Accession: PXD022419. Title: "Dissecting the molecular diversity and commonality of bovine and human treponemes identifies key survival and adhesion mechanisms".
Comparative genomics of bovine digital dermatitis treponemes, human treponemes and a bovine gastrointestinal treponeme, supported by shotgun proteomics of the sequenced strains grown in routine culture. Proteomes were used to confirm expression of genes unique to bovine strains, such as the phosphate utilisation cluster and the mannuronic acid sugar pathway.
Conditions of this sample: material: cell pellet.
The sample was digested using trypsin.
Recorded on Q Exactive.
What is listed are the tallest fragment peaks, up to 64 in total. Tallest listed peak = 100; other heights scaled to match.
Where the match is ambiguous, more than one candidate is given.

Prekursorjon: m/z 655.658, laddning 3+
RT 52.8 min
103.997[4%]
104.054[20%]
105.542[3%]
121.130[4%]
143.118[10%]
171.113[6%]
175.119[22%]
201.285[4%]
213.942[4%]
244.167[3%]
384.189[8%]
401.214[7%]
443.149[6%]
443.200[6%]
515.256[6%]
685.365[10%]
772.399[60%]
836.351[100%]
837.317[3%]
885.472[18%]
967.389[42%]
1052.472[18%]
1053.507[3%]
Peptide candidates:
1) SRFENSDMLLSGINPER, 0.99
Modified residues: none
Chemical formula: C82H133N25O29S
Calculated monoisotopic mass: 1963.9422 Da
Backbone bonds with an ion: 8 of 16
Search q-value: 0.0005
Source protein: CTP synthase (pyrG, A0AA87NRH1)
Measured neutral mass: 1963.952 Da
Order not shown by the fragments: S1-D7, G12-I13, P15-E16
What each peak is:
103.997[4%] ?
104.054[20%] imm M
105.542[3%] ?
121.130[4%] ?
143.118[10%] int(GI-CO)
171.113[6%] int(GI)
175.119[22%] y1+
201.285[4%] ?
213.942[4%] ?
244.167[3%] ?
384.189[8%] y3-NH3+
401.214[7%] y3+
443.149[6%] ?
443.200[6%] ?
515.256[6%] y4+
685.365[10%] y6+
772.399[60%] y7+
836.351[100%] b7+
837.317[3%] ?
885.472[18%] y8+
967.389[42%] b8+
1052.472[18%] ?
1053.507[3%] ?